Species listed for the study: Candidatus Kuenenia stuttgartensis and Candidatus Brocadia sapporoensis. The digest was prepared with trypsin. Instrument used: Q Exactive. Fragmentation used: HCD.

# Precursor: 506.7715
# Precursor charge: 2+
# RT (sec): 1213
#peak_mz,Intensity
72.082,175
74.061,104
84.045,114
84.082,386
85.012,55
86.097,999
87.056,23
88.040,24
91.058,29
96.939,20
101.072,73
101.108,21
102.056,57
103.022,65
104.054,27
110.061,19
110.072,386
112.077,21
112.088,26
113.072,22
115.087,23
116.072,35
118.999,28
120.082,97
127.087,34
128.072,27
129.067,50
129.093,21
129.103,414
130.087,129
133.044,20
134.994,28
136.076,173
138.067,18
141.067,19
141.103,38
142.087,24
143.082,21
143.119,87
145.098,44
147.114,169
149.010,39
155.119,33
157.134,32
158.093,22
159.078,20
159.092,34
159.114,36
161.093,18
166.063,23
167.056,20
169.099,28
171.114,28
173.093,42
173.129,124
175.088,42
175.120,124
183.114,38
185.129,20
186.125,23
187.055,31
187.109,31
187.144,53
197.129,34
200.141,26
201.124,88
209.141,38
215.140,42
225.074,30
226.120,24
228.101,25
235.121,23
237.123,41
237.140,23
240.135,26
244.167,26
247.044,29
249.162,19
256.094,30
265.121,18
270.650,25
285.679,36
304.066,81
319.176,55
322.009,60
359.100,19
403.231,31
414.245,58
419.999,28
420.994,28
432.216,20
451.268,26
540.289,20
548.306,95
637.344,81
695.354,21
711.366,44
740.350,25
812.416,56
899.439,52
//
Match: ISTYGSGTVK 99%
Modifications: none | Molecular formula: C44H73N11O16 | Monoisotopic mass: 1011.5237 Da | Precursor error: +4.7 ppm | Backbone bonds with an ion: 5 of 9 | Measured neutral mass: 1011.528 Da | Order not fixed by the main ion series: G5-V9
Ion assignments:
86.097: imm L/I
129.103: y1-H2O
84.082: imm K-NH3
72.082: imm V
136.076: imm Y
147.114: y1
130.087: y1-NH3
173.129: a2
74.061: imm T
548.306: y6
201.124: b2
812.416: y8
899.439: y9
711.366: y7
183.114: b2-H2O
237.140: y5-H2O^2
101.108: imm K